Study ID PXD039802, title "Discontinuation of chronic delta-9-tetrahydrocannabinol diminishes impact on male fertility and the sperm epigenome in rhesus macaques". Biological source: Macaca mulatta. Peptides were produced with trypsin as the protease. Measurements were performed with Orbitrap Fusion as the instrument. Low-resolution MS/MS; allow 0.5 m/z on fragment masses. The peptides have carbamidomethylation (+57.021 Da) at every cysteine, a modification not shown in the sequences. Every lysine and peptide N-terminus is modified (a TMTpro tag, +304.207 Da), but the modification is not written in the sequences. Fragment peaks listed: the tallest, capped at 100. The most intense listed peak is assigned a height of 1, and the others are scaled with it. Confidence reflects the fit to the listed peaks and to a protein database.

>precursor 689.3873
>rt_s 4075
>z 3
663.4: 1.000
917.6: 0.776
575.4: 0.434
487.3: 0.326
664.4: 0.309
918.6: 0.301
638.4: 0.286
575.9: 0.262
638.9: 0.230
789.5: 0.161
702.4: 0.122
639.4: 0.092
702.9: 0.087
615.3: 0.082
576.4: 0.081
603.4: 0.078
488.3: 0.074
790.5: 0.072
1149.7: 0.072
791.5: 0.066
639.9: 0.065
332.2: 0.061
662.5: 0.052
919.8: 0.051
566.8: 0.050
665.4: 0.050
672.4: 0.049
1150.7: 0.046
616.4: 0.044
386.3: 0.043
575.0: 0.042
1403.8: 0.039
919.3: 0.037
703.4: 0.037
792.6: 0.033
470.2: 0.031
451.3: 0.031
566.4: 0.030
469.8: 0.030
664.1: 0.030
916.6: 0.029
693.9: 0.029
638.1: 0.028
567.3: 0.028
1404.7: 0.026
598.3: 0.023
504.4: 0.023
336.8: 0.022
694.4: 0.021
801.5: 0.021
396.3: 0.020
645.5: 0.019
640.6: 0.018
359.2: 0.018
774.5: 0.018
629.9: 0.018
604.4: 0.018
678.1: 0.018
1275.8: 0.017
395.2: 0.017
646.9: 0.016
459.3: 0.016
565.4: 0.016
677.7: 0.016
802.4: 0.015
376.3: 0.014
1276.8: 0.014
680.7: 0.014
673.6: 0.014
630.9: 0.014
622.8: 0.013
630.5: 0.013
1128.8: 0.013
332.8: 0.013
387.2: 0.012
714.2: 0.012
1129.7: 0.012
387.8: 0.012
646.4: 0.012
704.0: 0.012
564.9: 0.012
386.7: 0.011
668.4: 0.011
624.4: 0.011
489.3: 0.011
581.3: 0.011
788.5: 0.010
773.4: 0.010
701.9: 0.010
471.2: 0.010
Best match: AQVSVQPNFQPDK [99%]
Elemental formula: C80[13C]14H150N20[15N]4O27
Calculated mass: 2065.1453 Da
Precursor mass error: -2.5 ppm
Bonds covered: 9 of 12
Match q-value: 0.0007
Specificity: one end was not made by the enzyme
Peaks accounted for: 332.2 (y3++), 451.3 (y1), 469.8 (y5++), 487.3 (b2-NH3), 488.3 (b2-NH3 13C), 504.4 (b2), 566.4 (y2), 575.4 (y7++ or a3), 603.4 (b3), 604.4 (b3 13C), 638.4 (b9++), 662.5 (a4), 663.4 (y3), 672.4 (b4-H2O), 673.6 (b4-H2O 13C), 702.4 (b10++), 789.5 (b5), 790.5 (b5 13C), 917.6 (b6), 918.6 (b6 13C), 1149.7 (y7), 1150.7 (y7 13C), 1275.8 (b9), 1276.8 (b9 13C), 1403.8 (b10), 1404.7 (b10 13C)